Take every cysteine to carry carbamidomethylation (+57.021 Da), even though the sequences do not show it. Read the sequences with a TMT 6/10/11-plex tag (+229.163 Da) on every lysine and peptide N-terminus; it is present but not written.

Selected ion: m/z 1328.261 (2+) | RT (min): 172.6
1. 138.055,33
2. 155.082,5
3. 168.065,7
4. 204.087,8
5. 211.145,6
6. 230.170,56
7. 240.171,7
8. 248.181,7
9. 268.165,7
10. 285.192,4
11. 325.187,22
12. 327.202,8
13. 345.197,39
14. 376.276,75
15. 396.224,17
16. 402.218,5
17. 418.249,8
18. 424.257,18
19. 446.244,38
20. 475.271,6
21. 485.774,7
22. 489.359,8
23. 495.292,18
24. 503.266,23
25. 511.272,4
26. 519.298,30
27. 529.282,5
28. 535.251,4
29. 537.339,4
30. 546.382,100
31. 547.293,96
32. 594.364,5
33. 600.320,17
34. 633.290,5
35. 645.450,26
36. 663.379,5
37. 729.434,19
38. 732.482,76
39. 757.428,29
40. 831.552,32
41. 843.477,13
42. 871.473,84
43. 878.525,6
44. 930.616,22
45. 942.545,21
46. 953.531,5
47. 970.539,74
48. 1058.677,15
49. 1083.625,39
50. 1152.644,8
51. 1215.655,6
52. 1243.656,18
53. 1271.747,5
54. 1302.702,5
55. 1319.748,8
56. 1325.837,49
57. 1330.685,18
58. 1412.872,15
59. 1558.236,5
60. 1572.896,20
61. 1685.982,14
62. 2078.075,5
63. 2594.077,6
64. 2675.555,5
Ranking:
* DTTPLNVLCSPGIQVVSVGIK | high
PTMs: only the fixed ones; Formula: C112[13C]8H205N27[15N]2O35S; Monoisotopic mass: 2654.5083 Da; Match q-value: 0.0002; Protein: Collagen alpha-1(VI) chain (COL6A1, P12109)
Fragment matches:
1. 138.055,33 = none
2. 155.082,5 = int(PG)
3. 168.065,7 = none
4. 204.087,8 = none
5. 211.145,6 = int(PL)
6. 230.170,56 = tag ion
7. 240.171,7 = none
8. 248.181,7 = none
9. 268.165,7 = int(PGI)
10. 285.192,4 = none
11. 325.187,22 = int(PLN)
12. 327.202,8 = int(LNV)
13. 345.197,39 = b1
14. 376.276,75 = y1
15. 396.224,17 = int(PGIQ)
16. 402.218,5 = none
17. 418.249,8 = a2
18. 424.257,18 = int(PLNV)
19. 446.244,38 = b2
20. 475.271,6 = none
21. 485.774,7 = none
22. 489.359,8 = y2
23. 495.292,18 = int(PGIQV)
24. 503.266,23 = none
25. 511.272,4 = none
26. 519.298,30 = a3
27. 529.282,5 = b3-18
28. 535.251,4 = none
29. 537.339,4 = int(PLNVL)
30. 546.382,100 = y3
31. 547.293,96 = b3
32. 594.364,5 = int(PGIQVV)
33. 600.320,17 = none
34. 633.290,5 = none
35. 645.450,26 = y4
36. 663.379,5 = none
37. 729.434,19 = a5
38. 732.482,76 = y5
39. 757.428,29 = b5
40. 831.552,32 = y6
41. 843.477,13 = a6
42. 871.473,84 = b6
43. 878.525,6 = none
44. 930.616,22 = y7
45. 942.545,21 = a7
46. 953.531,5 = none
47. 970.539,74 = b7
48. 1058.677,15 = y8
49. 1083.625,39 = b8
50. 1152.644,8 = none
51. 1215.655,6 = a9
52. 1243.656,18 = b9
53. 1271.747,5 = none
54. 1302.702,5 = none
55. 1319.748,8 = p-17^2
56. 1325.837,49 = y11
57. 1330.685,18 = b10
58. 1412.872,15 = y12
59. 1558.236,5 = none
60. 1572.896,20 = y13
61. 1685.982,14 = y14
62. 2078.075,5 = none
63. 2594.077,6 = none
64. 2675.555,5 = none

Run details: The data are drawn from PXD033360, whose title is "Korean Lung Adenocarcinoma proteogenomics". In terms of species, the sample is from Homo sapiens. Conditions of this sample: material: lung tissue; clinical group: never-smoker lung adenocarcinoma without EGFR or ALK alteration; extract: tryptic peptides, high-pH reversed-phase fraction, global proteome; fraction: 19. Enzyme: trypsin. The instrument in this experiment was Q Exactive; ions were fragmented by HCD.